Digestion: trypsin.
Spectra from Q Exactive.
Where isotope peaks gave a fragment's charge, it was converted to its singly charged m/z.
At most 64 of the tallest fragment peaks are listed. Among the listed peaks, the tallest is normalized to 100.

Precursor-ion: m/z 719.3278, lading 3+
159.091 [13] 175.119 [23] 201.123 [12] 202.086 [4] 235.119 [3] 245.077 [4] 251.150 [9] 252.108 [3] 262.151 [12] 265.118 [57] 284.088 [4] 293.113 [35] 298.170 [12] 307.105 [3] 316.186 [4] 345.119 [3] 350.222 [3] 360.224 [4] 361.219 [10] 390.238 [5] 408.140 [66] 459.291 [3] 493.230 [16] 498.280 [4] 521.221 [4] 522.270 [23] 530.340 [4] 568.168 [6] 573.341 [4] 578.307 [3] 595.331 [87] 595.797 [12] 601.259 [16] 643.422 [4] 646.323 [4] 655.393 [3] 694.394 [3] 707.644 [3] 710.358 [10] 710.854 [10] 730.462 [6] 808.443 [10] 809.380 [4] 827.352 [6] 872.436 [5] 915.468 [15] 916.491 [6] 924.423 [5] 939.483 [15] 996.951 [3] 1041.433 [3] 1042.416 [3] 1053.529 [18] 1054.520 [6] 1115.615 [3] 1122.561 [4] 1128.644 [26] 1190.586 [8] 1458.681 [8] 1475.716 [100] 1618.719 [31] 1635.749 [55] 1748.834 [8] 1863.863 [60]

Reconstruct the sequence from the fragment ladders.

Neutral mass 2154.962 Da (precursor m/z 719.3278, 3+).

y ions, from the C-terminus, starting at water plus a proton (19.018):
y1 175.119: +156.101 = R
y2 262.151: +87.032 = S
y3 361.219: +99.068 = V
y4 498.280: +137.061 = H
y5 595.331: +97.051 = P
y6 694.394: +99.063 = V
y7 808.443: +114.049 = N
y8 939.483: +131.040 = M
y9 1053.529: +114.046 = N
y10 1190.586: +137.057 = H
y 1475.716: +285.130 = a gap consistent with E + R, or V + W
y 1635.749: +160.033 = C(+57.02)
y 1748.834: +113.085 = L/I
y 1863.863: +115.029 = D
Intact peptide (MH+) less the final y ion: 292.11 = a gap consistent with E + Y

The b-ion series, read from the N-terminus, with a start of 1.007 (one proton):
b2 293.113: +292.106 = a gap consistent with E + Y
b3 408.140: +115.027 = D
b4 521.221: +113.081 = L/I

Putting the steps together: [292.106 Da]DLC(cam)[285.130 Da]HNMNVPHVSR. This is not a full sequence. Each L may be isoleucine.

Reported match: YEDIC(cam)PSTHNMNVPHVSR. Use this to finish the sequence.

292.106: YE, 292.106 by calculation
285.130: PST, 285.132 by calculation
The whole peptide comes to 2154.958 Da, against 2154.962 measured.

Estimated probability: 0.99
Ion assignments: 175.119 -> y_1; 235.119 -> internal-PH; 245.077 -> internal-ED; 252.108 -> internal-HN; 262.151 -> y_2; 265.118 -> a_2; 293.113 -> b_2; 298.170 -> y_5²⁺; 361.219 -> y_3; 408.140 -> b_3; 493.230 -> a_4; 498.280 -> y_4; 521.221 -> b_4; 578.307 -> y_5-NH3; 595.331 -> y_5; 595.797 -> y_10²⁺; 646.323 -> y_11²⁺; 694.394 -> y_6; 808.443 -> y_7; 809.380 -> y_14-H2O²⁺; 939.483 -> y_8; 996.951 -> y_17²⁺; 1053.529 -> y_9; 1190.586 -> y_10; 1458.681 -> y_13-NH3; 1475.716 -> y_13; 1618.719 -> y_14-NH3; 1635.749 -> y_14; 1748.834 -> y_15; 1863.863 -> y_16